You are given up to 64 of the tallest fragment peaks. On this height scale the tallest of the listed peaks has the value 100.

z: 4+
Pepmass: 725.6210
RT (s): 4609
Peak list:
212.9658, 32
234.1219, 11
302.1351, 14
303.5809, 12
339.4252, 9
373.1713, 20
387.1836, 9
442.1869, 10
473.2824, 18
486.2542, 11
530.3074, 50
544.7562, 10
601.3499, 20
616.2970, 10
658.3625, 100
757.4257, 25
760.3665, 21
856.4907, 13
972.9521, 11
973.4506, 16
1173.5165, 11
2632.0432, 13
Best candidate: VSDAISAQYPVVDHEFDAVVVGAGGAGLR (90%)
PTMs: none; Molecular formula: C128H199N35O42; Calculated monoisotopic mass: 2898.4512 Da; Bond coverage: 10 of 28; Source protein: Succinate dehydrogenase [ubiquinone] flavoprotein subunit, mitochondrial (SDHA, P31039); Position in protein: 48-76; Species: Bos taurus; Observed mass: 2898.455 Da; Order not fixed by the main ion series: V1-D3, S6-A18, G25-R29
Matched peaks: 658.3625 -> y8 | 530.3074 -> y6 | 757.4257 -> y9 | 373.1713 -> b4 | 601.3499 -> y7 | 473.2824 -> y5 | 973.4506 -> b18++ 13C | 302.1351 -> b3 | 856.4907 -> y10 | 486.2542 -> b5 | 972.9521 -> b18++

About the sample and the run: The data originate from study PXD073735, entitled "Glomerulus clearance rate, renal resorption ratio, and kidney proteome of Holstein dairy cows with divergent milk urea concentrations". The sample was obtained from Bos taurus. Experimental condition: strain: German Holstein; material: kidney cortex and medulla; medium: total mixed ration, 15% crude protein. Digestion: trypsin. Measured on Q Exactive HF.